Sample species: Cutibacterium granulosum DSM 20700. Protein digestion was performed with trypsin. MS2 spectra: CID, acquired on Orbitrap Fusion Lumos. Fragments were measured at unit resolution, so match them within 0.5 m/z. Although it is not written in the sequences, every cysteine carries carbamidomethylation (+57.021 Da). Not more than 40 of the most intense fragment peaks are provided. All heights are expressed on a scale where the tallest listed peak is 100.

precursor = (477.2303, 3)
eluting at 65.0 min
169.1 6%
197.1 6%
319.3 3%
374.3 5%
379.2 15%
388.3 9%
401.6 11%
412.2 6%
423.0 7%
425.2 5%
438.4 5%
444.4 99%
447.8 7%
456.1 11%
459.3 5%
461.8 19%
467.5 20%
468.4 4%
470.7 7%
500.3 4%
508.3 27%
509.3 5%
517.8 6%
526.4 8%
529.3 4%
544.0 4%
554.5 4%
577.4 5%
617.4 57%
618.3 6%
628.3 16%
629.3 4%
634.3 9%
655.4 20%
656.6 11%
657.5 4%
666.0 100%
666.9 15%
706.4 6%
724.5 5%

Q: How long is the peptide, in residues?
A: Its length is 11 residues.

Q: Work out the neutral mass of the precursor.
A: 1428.669 Da, the result of (m/z minus 1.00728) times 3.

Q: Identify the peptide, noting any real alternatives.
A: VPFM[Oxidation]HFFEGFR (confident, 99%)

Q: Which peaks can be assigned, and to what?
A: 169.1 is a2 | 197.1 is b2 | 379.2 is y3 | 388.3 is b6^2 | 401.6 is y6^2 | 444.4 is y10^3 | 461.8 is b7^2 | 508.3 is y4 | 509.3 is y4 iso1 | 526.4 is b8^2 | 544.0 is y8^2 | 617.4 is y9^2 | 628.3 is b5 or b10^2 | 655.4 is y5 | 666.0 is y10^2

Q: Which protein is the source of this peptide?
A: Pyruvate-flavodoxin oxidoreductase (L860_08700, A0A9X5R0A4), residues 165 to 175.